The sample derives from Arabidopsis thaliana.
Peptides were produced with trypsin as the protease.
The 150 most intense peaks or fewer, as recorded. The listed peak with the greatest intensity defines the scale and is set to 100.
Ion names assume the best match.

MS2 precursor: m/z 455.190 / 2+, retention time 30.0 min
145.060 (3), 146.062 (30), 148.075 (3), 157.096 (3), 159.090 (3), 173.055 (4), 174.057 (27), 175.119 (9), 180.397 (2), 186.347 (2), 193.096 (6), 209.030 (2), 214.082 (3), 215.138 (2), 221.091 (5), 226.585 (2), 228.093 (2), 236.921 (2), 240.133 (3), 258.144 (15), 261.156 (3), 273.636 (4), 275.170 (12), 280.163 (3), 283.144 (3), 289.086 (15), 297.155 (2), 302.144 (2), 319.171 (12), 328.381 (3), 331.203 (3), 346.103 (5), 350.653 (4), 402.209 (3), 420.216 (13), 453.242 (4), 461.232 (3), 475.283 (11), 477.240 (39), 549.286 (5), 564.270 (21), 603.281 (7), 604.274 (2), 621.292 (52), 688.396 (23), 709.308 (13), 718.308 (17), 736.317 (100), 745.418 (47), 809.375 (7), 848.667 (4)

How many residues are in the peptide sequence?
Length: 9 residues.

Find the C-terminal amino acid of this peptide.
Arginine, R.

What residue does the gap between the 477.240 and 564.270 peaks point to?
Delta = 87.030; match: serine (S) (residue mass 87.032).

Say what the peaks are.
{"145.06": "internal GS", "146.06": "a(1)+", "173.06": "internal DG", "174.06": "b(1)+", "175.12": "y(1)+", "273.64": "y(6)-H2O++", "289.09": "b(2)+", "302.14": "y(3)-NH3+", "319.17": "y(3)+", "346.10": "b(3)+", "402.21": "y(4)-H2O+", "420.22": "y(4)+", "477.24": "y(5)+", "564.27": "y(6)+", "603.28": "y(7)-H2O+", "604.27": "y(7)-NH3+", "621.29": "y(7)+", "718.31": "y(8)-H2O+", "736.32": "y(8)+"}

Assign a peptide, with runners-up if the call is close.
{"[+42.0106]-MDGSGTGSR": "very strong, 99%"}

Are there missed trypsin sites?
Zero missed sites.

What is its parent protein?
SNF1-related protein kinase catalytic subunit alpha KIN10 (KIN10, Q38997), residues 1 to 9 (other genes whose proteins hold it: 3).

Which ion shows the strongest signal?
The ion y(8)+ accounts for m/z 736.317: the last 8 residues (DGSGTGSR), charge 1+.

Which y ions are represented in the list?
y1, y3, y4, y5, y6, y7 and y8.